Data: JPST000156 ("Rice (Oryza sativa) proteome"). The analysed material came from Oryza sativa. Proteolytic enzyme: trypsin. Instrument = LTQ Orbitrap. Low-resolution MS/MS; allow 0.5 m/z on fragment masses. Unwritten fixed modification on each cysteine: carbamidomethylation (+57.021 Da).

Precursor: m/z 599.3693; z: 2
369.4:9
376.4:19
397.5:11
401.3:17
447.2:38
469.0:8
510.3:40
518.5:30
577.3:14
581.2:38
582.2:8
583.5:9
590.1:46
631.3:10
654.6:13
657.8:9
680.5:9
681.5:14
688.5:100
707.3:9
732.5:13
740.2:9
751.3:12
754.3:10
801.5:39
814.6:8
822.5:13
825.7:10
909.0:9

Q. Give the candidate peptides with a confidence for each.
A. LGLLLGLAASNR (99%)

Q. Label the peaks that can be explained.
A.
mz,ion
376.4,y_3
447.2,y_4
518.5,y_5
631.3,y_6
688.5,y_7
801.5,y_8
401.3,y_8(2+)
397.5,b_4
510.3,b_5
680.5,b_7
822.5,b_9
369.4,a_4
590.1,prec-H2O(2+)

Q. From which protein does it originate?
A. Anaphase-promoting complex subunit 1 (OsJ_18189, B9FP30), residues 1022 to 1033 (not unique: other genes encoding it, 2).